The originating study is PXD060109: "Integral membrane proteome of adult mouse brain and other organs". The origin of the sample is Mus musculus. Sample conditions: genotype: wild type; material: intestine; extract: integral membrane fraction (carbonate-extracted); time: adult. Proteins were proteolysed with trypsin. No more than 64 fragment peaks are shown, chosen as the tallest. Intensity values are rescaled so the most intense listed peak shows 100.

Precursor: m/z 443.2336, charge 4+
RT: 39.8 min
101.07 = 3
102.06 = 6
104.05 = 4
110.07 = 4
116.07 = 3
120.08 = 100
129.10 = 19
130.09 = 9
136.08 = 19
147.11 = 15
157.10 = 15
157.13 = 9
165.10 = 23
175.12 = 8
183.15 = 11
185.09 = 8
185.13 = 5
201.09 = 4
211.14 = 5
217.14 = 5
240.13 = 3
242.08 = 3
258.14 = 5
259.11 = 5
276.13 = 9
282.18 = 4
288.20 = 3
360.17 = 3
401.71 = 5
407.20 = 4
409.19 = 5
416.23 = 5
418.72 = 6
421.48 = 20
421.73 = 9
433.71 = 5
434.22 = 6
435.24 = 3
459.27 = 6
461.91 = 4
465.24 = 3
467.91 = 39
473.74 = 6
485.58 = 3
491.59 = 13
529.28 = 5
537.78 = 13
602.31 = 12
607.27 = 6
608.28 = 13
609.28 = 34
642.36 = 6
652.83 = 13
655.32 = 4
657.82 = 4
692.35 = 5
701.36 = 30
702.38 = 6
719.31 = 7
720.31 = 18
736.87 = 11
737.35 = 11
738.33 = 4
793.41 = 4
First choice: SPLAPTEKDRTDANVR
Certainty: 99%
PTMs: none
Formula: C73H124N24O27
Error: -0.8 ppm
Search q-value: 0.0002
Protein: MKIAA0205 protein (Lpgat1, Q6A0A4)
Residues: 44-59
Identified fragments: 175.12 y_1+; 459.27 y_4+; 416.23 y_7++; 473.74 y_8++; 537.78 y_9++; 602.31 y_10++; 652.83 y_11++; 701.36 y_12++; 467.91 y_12+++; 736.87 y_13++; 491.59 y_13+++; 793.41 y_14++; 529.28 y_14+++; 421.48 y_15++++; 185.09 b_2+; 692.35 y_12-H2O++; 157.10 a_2+; 282.18 internal PLA; 102.06 Imm-E; 421.73 y_15++++ M+1